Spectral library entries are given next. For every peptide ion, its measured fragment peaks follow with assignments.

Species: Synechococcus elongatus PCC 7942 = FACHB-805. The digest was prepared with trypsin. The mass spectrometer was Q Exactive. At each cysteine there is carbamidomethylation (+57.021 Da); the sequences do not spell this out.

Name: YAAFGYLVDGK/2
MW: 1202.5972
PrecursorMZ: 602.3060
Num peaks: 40
101.071 2
110.072 3
115.087 3
119.049 4
120.081 20 immonium F
129.102 8 y1-H2O+
130.086 4 y1-NH3+
133.043 4
136.076 100 immonium Y
147.113 5 y1+
157.133 4
162.091 2
175.119 2
186.124 3 y2-H2O+
191.118 8 int AF-CO
193.097 3 int GY-CO
204.134 19 y2+
207.113 51 a2+
213.160 3 int LV
219.113 4 int AF
221.092 6 int GY
234.145 4
235.107 44 b2+
276.133 4 int AFG
306.144 9 b3+
319.161 18 y3+
328.186 3 int LVD
334.176 9 int GYL
347.102 2
368.160 7 int FGY
400.218 3 y4-H2O+
411.201 3
418.229 11 y4+
439.197 3 int AFGY
481.243 2 int FGYL
531.314 7 y5+
694.375 2 y6+
751.397 11 y7+
898.467 5 y8+
969.503 5 y9+
Confidence in the match: very high

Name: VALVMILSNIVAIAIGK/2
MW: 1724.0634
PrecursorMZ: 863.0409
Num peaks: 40
129.102 9 y1-H2O+
143.118 17 a2+
147.113 7 y1+
157.134 8 int AL-CO
171.113 65 b2+
185.128 14 int AL
185.165 18 int LV-CO
202.082 9 int SN
203.121 7 int VM-CO
204.134 42 y2+
213.160 14 int LV
217.137 13 int MI-CO
231.116 19 int VM
239.175 24
245.131 9 int MI
284.197 100 b3+
302.153 12
315.166 14 int LSN
317.218 17 y3+
344.200 16 int LVM
355.270 18 a4+
383.265 22 b4+
388.255 34 y4+
397.280 9 int IVAI
401.221 9
415.237 32 int ALVM
485.272 11
501.339 15 y5+
514.305 19 b5+
528.321 16
572.376 15 y6+
598.355 16
627.391 8 b6+
669.391 11
671.444 9 y7+
711.439 8
782.475 9
985.603 15 y10+
1098.687 18 y11+
1342.810 10 y13+
Confidence in the match: very high

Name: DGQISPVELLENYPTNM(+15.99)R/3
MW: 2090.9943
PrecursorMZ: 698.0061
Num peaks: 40
101.071 71 immonium Q
102.055 21 immonium E
120.081 53
130.065 10
136.076 81 immonium Y
145.061 12 a2+
159.092 26
169.133 36
172.072 19
173.056 33 b2+
175.119 19 y1+
185.092 10
186.087 12
190.082 37
197.128 32
226.082 11
243.134 19
283.104 23 b3-H2O+
284.160 15 int SPV
301.114 75 b3+
317.653 18 y5++
326.171 37 int PVE
413.203 20 int SPVE
414.199 12 b4+
439.255 22 int PVEL
473.246 12 y4-CH4SO+
526.287 17
537.245 14 y4+
556.321 14
570.299 100 y5-CH4SO+
634.297 81 y5+
733.363 19 y6-CH4SO+
797.359 15 y6+
826.395 13 b8+
834.431 14
847.406 28 y7-CH4SO+
911.401 14 y7+
976.447 25 y8-CH4SO+
1040.446 13 y8+
1089.531 14 y9-CH4SO+
Confidence in the match: very high